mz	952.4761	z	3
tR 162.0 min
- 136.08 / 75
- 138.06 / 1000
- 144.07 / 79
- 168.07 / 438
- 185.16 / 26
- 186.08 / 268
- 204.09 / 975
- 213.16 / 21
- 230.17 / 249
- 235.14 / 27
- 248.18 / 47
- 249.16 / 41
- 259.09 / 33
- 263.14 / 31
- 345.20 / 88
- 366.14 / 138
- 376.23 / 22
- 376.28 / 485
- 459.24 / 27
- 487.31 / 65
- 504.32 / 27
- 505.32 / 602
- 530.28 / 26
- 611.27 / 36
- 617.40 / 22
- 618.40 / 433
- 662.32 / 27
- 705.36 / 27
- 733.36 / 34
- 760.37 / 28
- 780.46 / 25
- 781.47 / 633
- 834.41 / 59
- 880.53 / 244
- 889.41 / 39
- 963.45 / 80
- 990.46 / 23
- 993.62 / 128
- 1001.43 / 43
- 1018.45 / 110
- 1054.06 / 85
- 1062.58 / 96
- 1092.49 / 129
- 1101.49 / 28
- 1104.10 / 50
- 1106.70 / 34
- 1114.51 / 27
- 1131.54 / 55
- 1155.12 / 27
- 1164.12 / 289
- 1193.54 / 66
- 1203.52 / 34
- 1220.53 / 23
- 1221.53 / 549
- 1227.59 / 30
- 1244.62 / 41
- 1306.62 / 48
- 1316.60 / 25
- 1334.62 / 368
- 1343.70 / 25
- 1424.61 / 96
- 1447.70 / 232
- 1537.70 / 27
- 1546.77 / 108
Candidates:
1. (+229.16)-DN(+730.26)ATEEEILVYLEK(+229.16) selected as M+1 (probable, 90%)
PTMs: a TMT 6/10/11-plex tag on the N-terminus, an N-glycan of composition HexNAc2Hex2 on N2 and a TMT 6/10/11-plex tag on K14
Chemical formula: C117[13C]8H202N20[15N]2O52
Backbone bonds with an ion: 12 of 13
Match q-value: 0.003
From protein: Prosaposin (PSAP, P07602)
Location: 79-92
Stretches of unproven order: T4-E5
Assigned peaks: 376.28 y1+; 505.32 y2+; 618.40 y3+; 781.47 y4+; 880.53 y5+; 993.62 y6+; 1106.70 y7+; 345.20 b1+; 459.24 b2+; 530.28 b3+; 760.37 b5+; 889.41 b6+; 1018.45 b7+; 1131.54 b8+; 1244.62 b9+; 1343.70 b10+; 487.31 y2-H2O+; 1001.43 b7-NH3+; 1114.51 b8-NH3+; 1227.59 b9-NH3+; 990.46 a7+; 138.06 ox HexNAc fragment; 144.07 ox HexNAc fragment; 168.07 ox HexNAc-2H2O; 186.08 ox HexNAc-H2O; 204.09 ox HexNAc; 366.14 ox HexHexNAc; 1062.58 Y0++; 1164.12 Y1++; 185.16 internal-LV-CO; 213.16 internal-LV; 235.14 internal-VY-CO; 259.09 internal-EE; 263.14 internal-VY; 376.23 internal-LVY; 136.08 Y immonium; 230.17 tag ion

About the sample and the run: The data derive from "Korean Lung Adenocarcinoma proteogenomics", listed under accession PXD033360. The sample was taken from Homo sapiens. Sample conditions: material: lung tissue; clinical group: never-smoker lung adenocarcinoma without EGFR or ALK alteration; extract: tryptic peptides, high-pH reversed-phase fraction, global proteome; fraction: 10. Proteolytic enzyme: trypsin. Setup: Q Exactive, HCD.